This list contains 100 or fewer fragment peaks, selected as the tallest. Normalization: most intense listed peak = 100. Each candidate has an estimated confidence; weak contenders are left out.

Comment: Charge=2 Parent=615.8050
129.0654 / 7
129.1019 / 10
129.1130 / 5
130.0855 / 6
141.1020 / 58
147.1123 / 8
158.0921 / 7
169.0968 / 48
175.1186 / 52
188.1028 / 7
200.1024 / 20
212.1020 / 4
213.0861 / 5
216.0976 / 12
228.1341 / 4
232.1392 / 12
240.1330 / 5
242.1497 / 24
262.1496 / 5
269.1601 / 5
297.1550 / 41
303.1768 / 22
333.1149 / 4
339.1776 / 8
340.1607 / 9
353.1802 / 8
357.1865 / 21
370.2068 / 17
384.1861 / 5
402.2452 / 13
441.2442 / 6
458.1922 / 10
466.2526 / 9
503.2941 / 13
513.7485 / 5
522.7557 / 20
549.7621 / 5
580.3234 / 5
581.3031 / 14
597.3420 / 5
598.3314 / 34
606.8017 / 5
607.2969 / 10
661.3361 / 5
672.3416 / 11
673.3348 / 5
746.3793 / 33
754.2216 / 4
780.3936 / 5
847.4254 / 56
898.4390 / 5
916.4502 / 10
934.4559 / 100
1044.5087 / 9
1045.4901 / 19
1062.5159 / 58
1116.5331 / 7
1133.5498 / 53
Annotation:
129.07,internal AG
129.11,imm R
141.10,a2
158.09,y1-NH3
169.10,b2
175.12,y1
188.10,internal QS-CO
200.10,internal AQ
216.10,internal QS
228.13,internal VAG
232.14,y2
269.16,a3
297.16,b3
303.18,y3
384.19,b4
402.25,y4
503.29,y5
522.76,y10-H2O++
606.80,p-H2O++
607.30,p-NH3++
746.38,y7
847.43,y8
916.45,y9-H2O
934.46,y9
1044.51,y10-H2O
1045.49,y10-NH3
1062.52,y10
1116.53,y11-NH3
1133.55,y11
Plausible peptides:
1. PAQSTENTVAGR, 0.99
Modifications: none; Chemical formula: C49H83N17O20; Monoisotopic mass: 1229.6000 Da; Mass error: -3.7 ppm; Explained intensity: 73%; Backbone bonds with an ion: 10 of 11; Taxon: Marchantia polymorpha; Measured neutral mass: 1229.595 Da; Stretches of unproven order: E6-N7

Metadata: Derived from Marchantia polymorpha. The sample was digested using trypsin. Run on Orbitrap Exploris 480, fragmented with HCD.